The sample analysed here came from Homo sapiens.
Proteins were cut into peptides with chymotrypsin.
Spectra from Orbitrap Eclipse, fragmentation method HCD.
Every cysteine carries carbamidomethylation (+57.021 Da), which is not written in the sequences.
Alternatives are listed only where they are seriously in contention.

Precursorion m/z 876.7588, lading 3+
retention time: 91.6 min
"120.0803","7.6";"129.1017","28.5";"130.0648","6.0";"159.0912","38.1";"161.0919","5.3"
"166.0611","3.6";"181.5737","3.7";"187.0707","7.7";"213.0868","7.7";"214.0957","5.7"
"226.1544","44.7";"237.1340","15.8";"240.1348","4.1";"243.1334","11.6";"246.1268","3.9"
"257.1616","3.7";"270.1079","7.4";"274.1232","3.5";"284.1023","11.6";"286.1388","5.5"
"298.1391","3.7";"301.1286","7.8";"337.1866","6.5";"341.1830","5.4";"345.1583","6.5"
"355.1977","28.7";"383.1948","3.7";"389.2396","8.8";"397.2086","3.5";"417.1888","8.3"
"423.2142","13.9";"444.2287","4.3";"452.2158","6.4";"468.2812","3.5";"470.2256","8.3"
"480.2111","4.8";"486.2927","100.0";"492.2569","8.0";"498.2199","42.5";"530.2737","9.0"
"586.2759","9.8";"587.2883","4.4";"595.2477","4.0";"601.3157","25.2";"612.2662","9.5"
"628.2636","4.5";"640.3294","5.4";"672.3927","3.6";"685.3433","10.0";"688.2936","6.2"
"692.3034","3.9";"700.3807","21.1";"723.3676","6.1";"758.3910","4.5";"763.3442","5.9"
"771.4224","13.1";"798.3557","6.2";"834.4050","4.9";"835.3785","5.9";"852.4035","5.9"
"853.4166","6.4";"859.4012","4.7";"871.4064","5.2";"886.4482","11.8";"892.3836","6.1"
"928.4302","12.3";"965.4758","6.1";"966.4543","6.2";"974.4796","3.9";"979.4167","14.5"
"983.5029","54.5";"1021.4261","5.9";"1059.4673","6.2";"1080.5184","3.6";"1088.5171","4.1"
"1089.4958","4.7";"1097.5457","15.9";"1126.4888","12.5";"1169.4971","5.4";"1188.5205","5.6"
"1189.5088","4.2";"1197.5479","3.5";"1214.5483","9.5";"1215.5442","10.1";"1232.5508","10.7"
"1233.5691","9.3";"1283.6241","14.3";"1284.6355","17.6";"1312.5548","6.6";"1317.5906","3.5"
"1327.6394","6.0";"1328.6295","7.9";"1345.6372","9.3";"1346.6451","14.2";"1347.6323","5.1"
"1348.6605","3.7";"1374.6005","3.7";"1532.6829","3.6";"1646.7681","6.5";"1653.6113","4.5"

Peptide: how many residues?
Number of residues: 25.

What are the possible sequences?
GAKCIAVGESDGSIWNPDGIDPKEL (0.99)

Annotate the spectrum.
486.2927 -> y(4), 983.5029 -> y(9), 226.1544 -> int. PK, 498.2199 -> int. PDGID, 159.0912 -> Imm-W, 355.1977 -> int. PKE, 601.3157 -> b(6), 700.3807 -> b(7), 1284.6355 -> y(11) isotope, 1097.5457 -> y(10), 1283.6241 -> y(11), 1346.6451 -> b(14) isotope, 771.4224 -> y(7), 886.4482 -> b(9), 243.1334 -> y(2)-H2O, 1232.5508 -> b(13), 1215.5442 -> b(13)-NH3, 1214.5483 -> b(13)-H2O, 1345.6372 -> b(14), 530.2737 -> b(5), 389.2396 -> y(3), 470.2256 -> int. DPKE, 417.1888 -> b(4), 492.2569 -> y(9)++, 1328.6295 -> b(14)-NH3, 301.1286 -> int. WN, 213.0868 -> int. PD, 187.0707 -> int. GE, 120.0803 -> b(3)-H2O++, 270.1079 -> int. PDG, 345.1583 -> int. CIA, 337.1866 -> int. PKE-H2O, 1327.6394 -> b(14)-H2O, 286.1388 -> int. VGE, 341.1830 -> int. DPK, 444.2287 -> int. CIAV, 1088.5171 -> b(11), 240.1348 -> b(3)-NH3, 246.1268 -> int. CI-CO, 257.1616 -> b(3), 383.1948 -> int. PDGI, 1080.5184 -> y(10)-NH3, 274.1232 -> int. CI, 468.2812 -> y(4)-H2O

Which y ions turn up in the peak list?
y3, y4, y7, y9, y10 and y11.

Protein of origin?
Glutamate dehydrogenase 2, mitochondrial (GLUD2, P49448), residues 324 to 348; the same sequence is also encoded elsewhere (other genes: 1).